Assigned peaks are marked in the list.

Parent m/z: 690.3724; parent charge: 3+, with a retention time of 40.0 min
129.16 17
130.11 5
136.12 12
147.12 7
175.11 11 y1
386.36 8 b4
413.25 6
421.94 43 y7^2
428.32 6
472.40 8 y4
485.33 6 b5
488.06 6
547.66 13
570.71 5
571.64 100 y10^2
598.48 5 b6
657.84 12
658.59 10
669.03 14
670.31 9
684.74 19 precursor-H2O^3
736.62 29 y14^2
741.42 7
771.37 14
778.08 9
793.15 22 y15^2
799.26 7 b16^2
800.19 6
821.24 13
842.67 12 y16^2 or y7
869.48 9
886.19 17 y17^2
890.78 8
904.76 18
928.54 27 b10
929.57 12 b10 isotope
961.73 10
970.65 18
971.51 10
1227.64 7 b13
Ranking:
#1 KGLSVLGASDPSDVRDSPLR (very strong, 99%)
Modified residues: none | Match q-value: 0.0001 | Stretches of unproven order: K1-L3, G7-D10, P11-D13, V14-D16, S17-L19

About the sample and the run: Derived from Mus musculus. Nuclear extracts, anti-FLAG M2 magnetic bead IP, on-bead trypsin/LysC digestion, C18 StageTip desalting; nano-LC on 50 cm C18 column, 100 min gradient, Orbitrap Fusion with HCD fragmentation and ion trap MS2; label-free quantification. Recorded for this sample: strain: TX1072 female embryonic stem cell line or derived clone; material: embryonic stem cell nuclear extract; extract: anti-FLAG immunoprecipitation, on-bead digest. The protein sample was treated with trypsin for digestion. Fragmentation: HCD; instrument: Orbitrap Fusion. Fragment tolerance: 0.5 m/z.